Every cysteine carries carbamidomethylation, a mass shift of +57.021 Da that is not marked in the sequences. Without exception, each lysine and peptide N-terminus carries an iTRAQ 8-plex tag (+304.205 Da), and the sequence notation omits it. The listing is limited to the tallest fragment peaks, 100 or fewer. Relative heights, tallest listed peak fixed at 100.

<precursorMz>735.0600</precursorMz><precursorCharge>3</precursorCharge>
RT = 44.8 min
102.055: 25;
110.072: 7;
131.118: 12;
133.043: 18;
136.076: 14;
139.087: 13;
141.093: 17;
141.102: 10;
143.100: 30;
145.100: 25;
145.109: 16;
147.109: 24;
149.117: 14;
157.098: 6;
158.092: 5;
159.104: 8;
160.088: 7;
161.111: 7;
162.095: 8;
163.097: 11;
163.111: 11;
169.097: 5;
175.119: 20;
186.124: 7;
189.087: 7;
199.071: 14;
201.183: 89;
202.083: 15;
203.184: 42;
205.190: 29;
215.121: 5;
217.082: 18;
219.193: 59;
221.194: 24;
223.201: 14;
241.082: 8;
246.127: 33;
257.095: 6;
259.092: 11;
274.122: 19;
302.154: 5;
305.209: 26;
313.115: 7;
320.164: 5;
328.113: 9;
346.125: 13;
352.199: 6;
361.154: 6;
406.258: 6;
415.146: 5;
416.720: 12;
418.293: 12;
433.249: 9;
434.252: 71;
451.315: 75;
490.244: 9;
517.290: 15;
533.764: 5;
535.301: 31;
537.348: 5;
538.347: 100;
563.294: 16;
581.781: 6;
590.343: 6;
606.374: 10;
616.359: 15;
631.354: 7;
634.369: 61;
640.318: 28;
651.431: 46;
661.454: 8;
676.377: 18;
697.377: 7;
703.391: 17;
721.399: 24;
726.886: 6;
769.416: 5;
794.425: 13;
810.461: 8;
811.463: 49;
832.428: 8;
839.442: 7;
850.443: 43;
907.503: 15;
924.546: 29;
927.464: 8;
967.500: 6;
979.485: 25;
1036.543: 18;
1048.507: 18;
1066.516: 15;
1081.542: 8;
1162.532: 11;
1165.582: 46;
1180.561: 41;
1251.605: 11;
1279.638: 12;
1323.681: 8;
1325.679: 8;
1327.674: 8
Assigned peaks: y1+ = 451.315, y2+ = 538.347, y3+ = 651.431, y4+ = 811.463, y5+ = 924.546, b1+ = 434.252, b2+ = 535.301, b3+ = 634.369, b4+ = 721.399, b5+ = 850.443, b6+ = 979.485, b7+ = 1066.516, b8+ = 1180.561, b9+ = 1279.638, b2-H2O+ = 517.290, b3-H2O+ = 616.359, b4-H2O+ = 703.391, b5-H2O+ = 832.428, b7-H2O+ = 1048.507, a1+ = 406.258, a3+ = 606.374, internal-SEE-H2O = 328.113, internal-SEE = 346.125, internal-CLS = 361.154, E immonium = 102.055, C(cam) immonium = 133.043, whole tag = 305.209
Top hit: ETVSEESNVLCLSK [high]
PTMs: only the fixed ones; Calculated monoisotopic mass: 2202.1663 Da; Mass error: -3.7 ppm; Explained intensity: 44%; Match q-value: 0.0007; Protein: Elongation factor 2 (EEF2, P13639); Organism: Homo sapiens; Neutral mass: 2202.158 Da

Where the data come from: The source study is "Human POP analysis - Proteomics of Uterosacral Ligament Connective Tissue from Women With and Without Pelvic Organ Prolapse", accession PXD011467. Sample organism: Homo sapiens. Experimental condition: material: uterosacral ligament connective tissue. Protease used: trypsin. Tandem mass spectra were obtained on Q Exactive.